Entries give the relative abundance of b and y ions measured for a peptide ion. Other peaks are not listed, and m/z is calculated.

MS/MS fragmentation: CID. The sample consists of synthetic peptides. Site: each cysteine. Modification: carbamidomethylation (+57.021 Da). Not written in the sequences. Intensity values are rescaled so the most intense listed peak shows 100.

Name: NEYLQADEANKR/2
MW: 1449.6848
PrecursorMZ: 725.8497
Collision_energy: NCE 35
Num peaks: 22
244.093 11 b2
303.214 4 y2
407.156 75 b3
417.257 6 y3
466.233 5 y8^2+
488.294 19 y4
520.240 14 b4
522.775 14 y9^2+
604.307 100 y10^2+
617.337 63 y5
648.299 6 b5
668.828 12 y11^2+
732.363 31 y6
803.401 87 y7
834.363 12 b7
931.459 84 y8
963.405 3 b8
1034.443 2 b9
1044.543 50 y9
1148.485 2 b10
1207.607 18 y10
1276.580 2 b11

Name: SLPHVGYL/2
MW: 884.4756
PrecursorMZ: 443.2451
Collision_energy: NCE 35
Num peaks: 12
132.102 1 y1
201.123 27 b2
295.165 10 y2
296.166 2 b6^2+
343.187 12 y6^2+
352.187 5 y3
377.698 2 b7^2+
435.235 13 b4
534.303 1 b5
591.325 15 b6
685.367 100 y6
754.388 9 b7

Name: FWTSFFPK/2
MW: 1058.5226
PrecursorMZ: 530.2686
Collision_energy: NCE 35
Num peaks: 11
244.166 4 y2
334.155 42 b2
391.234 4 y3
435.203 5 b3
538.302 2 y4
625.334 13 y5
669.303 1 b5
726.382 100 y6
816.372 3 b6
912.461 7 y7
913.424 4 b7

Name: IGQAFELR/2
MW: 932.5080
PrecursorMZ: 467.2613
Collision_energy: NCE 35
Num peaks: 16
171.113 11 b2
175.119 13 y1
282.661 5 y4^2+
288.203 33 y2
299.171 38 b3
370.208 33 b4
382.208 63 y6^2+
410.719 7 y7^2+
417.246 32 y3
517.277 11 b5
564.314 85 y4
635.351 100 y5
646.320 9 b6
759.404 4 b7
763.410 19 y6
820.431 38 y7

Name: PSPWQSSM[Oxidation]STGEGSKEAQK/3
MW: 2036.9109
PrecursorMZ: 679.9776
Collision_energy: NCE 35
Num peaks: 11
596.283 5 b5
721.825 20 y14^2+
747.400 2 y7
785.854 20 y15^2+
846.862 5 b16^2+
876.442 52 y8
878.894 7 y16^2+
927.420 100 y17^2+
933.464 5 y9
946.410 5 b18^2+
970.936 9 y18^2+

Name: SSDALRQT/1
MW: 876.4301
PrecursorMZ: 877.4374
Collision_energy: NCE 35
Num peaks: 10
290.098 1 b3
361.135 3 b4
404.225 2 y3
474.219 4 b5
517.309 2 y4
588.346 100 y5
630.321 36 b6
703.373 6 y6
758.379 26 b7
790.405 1 y7

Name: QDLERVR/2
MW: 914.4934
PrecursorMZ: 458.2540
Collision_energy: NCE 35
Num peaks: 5
175.119 9 y1
274.187 6 y2
336.711 100 y5^2+
430.288 9 y3
741.389 6 b6

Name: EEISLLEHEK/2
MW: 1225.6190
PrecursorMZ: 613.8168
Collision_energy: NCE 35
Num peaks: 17
259.092 8 b2
276.155 10 y2
372.177 78 b3
413.214 32 y3
428.232 4 y7^2+
459.209 4 b4
484.774 28 y8^2+
540.764 4 b9^2+
542.257 44 y4
549.295 12 y9^2+
572.293 14 b5
655.341 46 y5
685.377 6 b6
814.419 8 b7
855.457 100 y7
951.478 26 b8
1080.521 22 b9

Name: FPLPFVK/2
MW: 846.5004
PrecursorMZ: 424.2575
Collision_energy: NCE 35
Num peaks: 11
147.113 8 y1
245.128 40 b2
246.181 8 y2
302.197 15 y5^2+
358.213 25 b3
393.250 5 y3
490.302 80 y4
602.334 5 b5
603.386 100 y5
700.439 60 y6
701.402 53 b6

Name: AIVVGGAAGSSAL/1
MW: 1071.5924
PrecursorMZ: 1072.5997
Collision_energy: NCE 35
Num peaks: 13
440.287 4 b5
505.262 7 y6
568.345 24 b7
576.299 4 y7
633.320 9 y8
639.382 44 b8
690.342 33 y9
696.404 33 b9
783.436 73 b10
789.410 42 y10
870.468 42 b11
888.479 29 y11
941.505 100 b12

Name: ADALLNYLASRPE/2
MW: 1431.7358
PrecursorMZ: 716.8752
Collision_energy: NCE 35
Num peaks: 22
245.113 32 y2
258.108 1 b3
371.193 2 b4
401.214 11 y3
484.277 4 b5
488.246 18 y4
559.283 17 y5
588.325 2 y10^2+
594.822 15 b11^2+
598.320 2 b6
623.843 2 y11^2+
643.349 4 b12^2+
672.367 13 y6
681.357 3 y12^2+
761.383 4 b7
835.431 5 y7
874.467 9 b8
945.504 14 b9
949.474 10 y8
1032.536 9 b10
1062.558 5 y9
1188.637 100 b11